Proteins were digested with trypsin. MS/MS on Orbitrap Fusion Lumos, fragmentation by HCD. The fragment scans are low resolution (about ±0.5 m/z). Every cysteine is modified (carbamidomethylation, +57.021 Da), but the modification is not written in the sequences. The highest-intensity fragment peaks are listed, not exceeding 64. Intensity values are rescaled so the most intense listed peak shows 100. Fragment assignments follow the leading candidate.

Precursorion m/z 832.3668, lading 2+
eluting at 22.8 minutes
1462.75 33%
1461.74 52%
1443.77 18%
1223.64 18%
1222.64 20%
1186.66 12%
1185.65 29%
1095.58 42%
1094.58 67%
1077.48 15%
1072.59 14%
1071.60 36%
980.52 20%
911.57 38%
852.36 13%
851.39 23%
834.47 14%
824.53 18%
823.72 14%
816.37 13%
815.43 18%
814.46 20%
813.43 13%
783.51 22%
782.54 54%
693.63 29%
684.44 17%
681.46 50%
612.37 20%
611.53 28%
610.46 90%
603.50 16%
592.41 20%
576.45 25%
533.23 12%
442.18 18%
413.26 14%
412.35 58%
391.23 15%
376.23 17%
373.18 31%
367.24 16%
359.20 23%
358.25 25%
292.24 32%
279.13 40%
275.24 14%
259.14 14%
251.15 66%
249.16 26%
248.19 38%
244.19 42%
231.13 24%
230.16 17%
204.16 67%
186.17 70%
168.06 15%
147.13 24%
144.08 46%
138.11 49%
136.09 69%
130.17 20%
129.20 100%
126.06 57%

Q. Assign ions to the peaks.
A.
129.20	y1-18
136.09	Imm-Y
147.13	y1
230.16	y2-18
231.13	y2-17
248.19	y2
251.15	a2
279.13	b2
358.25	y3-18
376.23	y3
442.18	b3
576.45	y5
684.44	b5
693.63	y11^2
813.43	b6
823.72	precursor-18^2
834.47	y7-17
851.39	y7
852.36	y7 isotope
980.52	y8
1077.48	y9-17
1094.58	y9
1095.58	y9 isotope
1222.64	y10
1223.64	y10 isotope

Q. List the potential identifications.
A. DYYKNECDSLQTK (confident, 99%)

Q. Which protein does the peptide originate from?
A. Uncharacterized protein (A0A913XCH2), residues 1104 to 1116; it is shared, with other genes numbering 1.

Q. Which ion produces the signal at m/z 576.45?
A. m/z 576.45 is labelled y5, which refers to the last 5 residues (SLQTK), charge 1+.

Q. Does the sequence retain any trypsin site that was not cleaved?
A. 1, located after K4.

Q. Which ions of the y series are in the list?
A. y1, y2, y3, y5, y7, y8, y9, y10 and y11.